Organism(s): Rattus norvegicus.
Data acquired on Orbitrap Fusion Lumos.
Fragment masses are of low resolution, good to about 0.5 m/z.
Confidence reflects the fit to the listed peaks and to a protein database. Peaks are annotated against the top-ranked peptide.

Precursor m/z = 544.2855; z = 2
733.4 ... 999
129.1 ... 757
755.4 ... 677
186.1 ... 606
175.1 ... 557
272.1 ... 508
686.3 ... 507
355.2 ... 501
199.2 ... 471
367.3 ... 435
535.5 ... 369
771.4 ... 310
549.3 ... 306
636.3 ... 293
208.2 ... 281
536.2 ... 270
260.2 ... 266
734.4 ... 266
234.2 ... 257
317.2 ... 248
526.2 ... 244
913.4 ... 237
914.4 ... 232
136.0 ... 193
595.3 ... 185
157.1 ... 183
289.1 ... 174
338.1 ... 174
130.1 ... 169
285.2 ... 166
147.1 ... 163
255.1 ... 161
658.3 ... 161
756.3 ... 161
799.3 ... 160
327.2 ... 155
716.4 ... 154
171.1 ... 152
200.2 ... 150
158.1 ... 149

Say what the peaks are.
[(175.1, "y1 +R"), (289.1, "y2 +N"), (549.3, "y4 +FI"), (636.3, "y5 +S"), (733.4, "y6 +P"), (367.3, "y6++"), (199.2, "b2 +(-17.03)-QS"), (355.2, "b3 +R"), (686.3, "b6 +PSF"), (799.3, "b7 +I"), (913.4, "b8 +N"), (157.1, "y1-H2O"), (272.1, "y2-NH3"), (716.4, "y6-NH3"), (338.1, "b3-NH3"), (171.1, "a2"), (327.2, "a3"), (658.3, "a6"), (535.5, "precursor-H2O++"), (734.4, "y6 13C")]

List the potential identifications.
(-17.03)-QSRPSFINR
Estimated probability: 99%